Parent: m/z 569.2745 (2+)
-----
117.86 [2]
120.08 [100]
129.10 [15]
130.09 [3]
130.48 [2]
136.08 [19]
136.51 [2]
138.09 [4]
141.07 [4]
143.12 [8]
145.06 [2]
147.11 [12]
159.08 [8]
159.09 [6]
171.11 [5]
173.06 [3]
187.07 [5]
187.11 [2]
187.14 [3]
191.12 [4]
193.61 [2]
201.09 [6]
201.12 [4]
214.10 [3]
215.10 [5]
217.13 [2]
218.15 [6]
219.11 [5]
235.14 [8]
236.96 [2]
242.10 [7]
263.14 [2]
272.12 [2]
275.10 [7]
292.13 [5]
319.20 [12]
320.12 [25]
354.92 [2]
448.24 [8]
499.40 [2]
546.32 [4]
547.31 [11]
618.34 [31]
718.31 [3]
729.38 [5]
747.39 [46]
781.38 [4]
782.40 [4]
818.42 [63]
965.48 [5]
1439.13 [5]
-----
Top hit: DGFAEAVETAK [high, 99%]
Mods: none
Calculated mass: 1136.5350 Da
Precursor mass error: -0.5 ppm
Bonds covered: 9 of 10
Protein: Periplasmic beta-glucosidase (SAMN05444388_101366, A0A1M5GDM2)
Protein positions: 465-475
Organism: Flavobacterium johnsoniae
Order not shown by the fragments: D1-G2
Fragment annotation:
F immonium	120.08
y1-H2O	129.10
y1-NH3	130.09
int(AV-CO)	143.12
a2	145.06
y1	147.11
int(AV)	171.11
b2	173.06
int(FA-CO)	191.12
int(AE)	201.09
y2-NH3	201.12
y2	218.15
int(FA)	219.11
int(AEA)	272.12
a3	292.13
y3	319.20
b3	320.12
y4	448.24
y5	547.31
y6	618.34
y7-H2O	729.38
y7	747.39
y8	818.42
y9	965.48

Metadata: Sample from Flavobacterium johnsoniae. Cells cross-linked with DSSO, lysed in DDM, anti-GFP agarose pull-down, short SDS-PAGE stacking, in-gel trypsin digest; nanoLC C18 50 cm, Q Exactive Plus, data-dependent top-10 HCD, label-free quantification. Protease for the digest: trypsin. MS instrument: Q Exactive Plus. Charge deconvolution was applied to those fragments whose charge was readable.